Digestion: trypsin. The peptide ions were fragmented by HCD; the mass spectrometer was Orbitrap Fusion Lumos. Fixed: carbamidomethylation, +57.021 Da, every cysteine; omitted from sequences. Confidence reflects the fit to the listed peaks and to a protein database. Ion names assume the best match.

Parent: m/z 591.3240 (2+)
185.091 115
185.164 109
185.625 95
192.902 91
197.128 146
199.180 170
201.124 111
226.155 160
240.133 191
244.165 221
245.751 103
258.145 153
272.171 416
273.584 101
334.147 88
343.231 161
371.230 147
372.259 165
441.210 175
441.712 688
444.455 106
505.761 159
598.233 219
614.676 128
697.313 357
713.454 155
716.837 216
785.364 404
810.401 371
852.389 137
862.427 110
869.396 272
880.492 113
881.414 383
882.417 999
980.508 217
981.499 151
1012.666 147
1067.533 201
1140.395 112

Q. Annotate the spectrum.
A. y2 +PK = 244.17, y3 +K = 372.26, y6 +EVI = 713.45, b5 = 598.23, b6 +V = 697.31, b7 +I = 810.40, y2-H2O = 226.16, a2 = 197.13

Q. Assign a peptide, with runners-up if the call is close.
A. [Gln->pyro-Glu]-QLDEEVIKPK
Conf.: 0.99

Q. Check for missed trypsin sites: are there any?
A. There are none.

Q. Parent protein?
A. Sodium/hydrogen exchanger (CTHT_0027200, G0S6X4, Chaetomium thermophilum), residues 642 to 651.

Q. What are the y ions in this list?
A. y2, y3 and y6.